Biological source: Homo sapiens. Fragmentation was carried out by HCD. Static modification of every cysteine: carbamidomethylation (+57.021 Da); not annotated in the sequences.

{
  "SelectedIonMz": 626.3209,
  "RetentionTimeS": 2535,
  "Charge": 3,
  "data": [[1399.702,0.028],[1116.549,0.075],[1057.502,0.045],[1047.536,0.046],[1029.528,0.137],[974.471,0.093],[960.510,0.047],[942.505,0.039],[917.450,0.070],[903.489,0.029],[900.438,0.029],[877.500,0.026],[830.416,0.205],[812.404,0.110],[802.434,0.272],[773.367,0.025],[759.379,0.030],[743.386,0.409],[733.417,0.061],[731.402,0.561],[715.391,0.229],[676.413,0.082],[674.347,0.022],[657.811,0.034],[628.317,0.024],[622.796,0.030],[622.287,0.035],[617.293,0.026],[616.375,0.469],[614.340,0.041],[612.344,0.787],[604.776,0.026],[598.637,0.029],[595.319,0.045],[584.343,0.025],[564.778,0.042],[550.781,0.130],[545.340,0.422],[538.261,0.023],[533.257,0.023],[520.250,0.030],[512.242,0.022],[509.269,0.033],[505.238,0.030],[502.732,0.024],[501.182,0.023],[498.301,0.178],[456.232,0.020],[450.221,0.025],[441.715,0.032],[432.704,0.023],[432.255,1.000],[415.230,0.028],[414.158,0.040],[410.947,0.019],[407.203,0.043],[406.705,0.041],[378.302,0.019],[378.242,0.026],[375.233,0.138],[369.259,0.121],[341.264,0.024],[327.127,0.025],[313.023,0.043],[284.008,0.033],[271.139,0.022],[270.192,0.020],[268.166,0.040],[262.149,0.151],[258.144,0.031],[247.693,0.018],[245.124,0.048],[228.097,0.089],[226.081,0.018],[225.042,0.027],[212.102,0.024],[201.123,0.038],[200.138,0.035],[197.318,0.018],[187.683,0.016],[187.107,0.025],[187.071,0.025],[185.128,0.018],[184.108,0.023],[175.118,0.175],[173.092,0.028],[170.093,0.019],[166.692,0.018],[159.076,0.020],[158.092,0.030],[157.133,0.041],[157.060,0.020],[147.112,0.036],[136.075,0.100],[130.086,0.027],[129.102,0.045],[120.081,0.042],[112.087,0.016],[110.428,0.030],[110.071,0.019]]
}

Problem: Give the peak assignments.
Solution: y1+ at 175.118, y2+ at 262.149, y3+ at 375.233, y4+ at 432.255, y5+ at 545.340, y6+ at 616.375, y7+ at 731.402, y8+ at 802.434, y9+ at 903.489, y10+ at 960.510, y11+ at 1047.536, b2+ at 270.192, b3+ at 369.259, b4+ at 498.301, b5+ at 612.344, b6+ at 743.386, b7+ at 830.416, b8+ at 917.450, b9+ at 974.471, b10++ at 538.261, y1-NH3+ at 158.092, y2-NH3+ at 245.124, y4-NH3+ at 415.230, y10-H2O+ at 942.505, y11-H2O+ at 1029.528, y12-H2O+ at 1116.549, b5-NH3+ at 595.319, b7-H2O+ at 812.404, b7-H2O++ at 406.705, b7-NH3++ at 407.203, b8-H2O++ at 450.221, b10-H2O+ at 1057.502, b11-H2O++ at 564.778, b12-H2O++ at 622.287, b13-H2O++ at 657.811, a3+ at 341.264, a6+ at 715.391, int. AL-CO at 157.133, int. GT at 159.076, int. TA at 173.092, int. AL at 185.128, int. AD at 187.071, int. LS at 201.123, int. GLS at 258.144, Imm-R-NH3 at 112.087

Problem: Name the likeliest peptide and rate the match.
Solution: RLVENMSSGTADALGLSR - 0.99